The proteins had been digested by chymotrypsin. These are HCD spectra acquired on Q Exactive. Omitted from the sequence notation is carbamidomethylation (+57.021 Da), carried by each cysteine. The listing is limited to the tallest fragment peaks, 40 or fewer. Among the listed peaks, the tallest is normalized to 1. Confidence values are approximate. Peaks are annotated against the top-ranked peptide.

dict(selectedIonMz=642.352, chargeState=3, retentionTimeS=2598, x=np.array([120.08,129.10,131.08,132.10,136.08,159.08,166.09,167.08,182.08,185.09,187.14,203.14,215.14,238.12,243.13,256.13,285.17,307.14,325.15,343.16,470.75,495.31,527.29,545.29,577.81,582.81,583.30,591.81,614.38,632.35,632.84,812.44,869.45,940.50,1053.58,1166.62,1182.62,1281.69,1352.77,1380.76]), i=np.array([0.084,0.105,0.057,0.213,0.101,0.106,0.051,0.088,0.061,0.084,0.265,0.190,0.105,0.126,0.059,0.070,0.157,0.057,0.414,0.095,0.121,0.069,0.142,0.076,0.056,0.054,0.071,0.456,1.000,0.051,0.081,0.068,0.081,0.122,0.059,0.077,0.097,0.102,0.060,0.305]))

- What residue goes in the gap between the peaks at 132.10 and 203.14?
  The gap comes to 71.04. The residue that fits is alanine (A), residue mass 71.04.

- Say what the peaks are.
  y1 at 132.10, y2 at 203.14, y6 at 545.29, b2 at 215.14, b7 at 812.44, b8 at 940.50, b8(2+) at 470.75, b9 at 1053.58, b9(2+) at 527.29, b10 at 1182.62, b10(2+) at 591.81, b11 at 1281.69, b12 at 1380.76, b10-H2O(2+) at 582.81, b10-NH3(2+) at 583.30, b11-H2O(2+) at 632.35, b11-NH3(2+) at 632.84, a2 at 187.14, a12 at 1352.77, int SA-CO at 131.08, int SA at 159.08, int PS-H2O at 167.08, int PS at 185.09, int PSA-H2O at 238.12, int IE at 243.13, int PSA at 256.13, int RQ at 285.17, int PSAS at 343.16

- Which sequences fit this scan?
  TIQNRQAQIEVVPSASAL - 0.99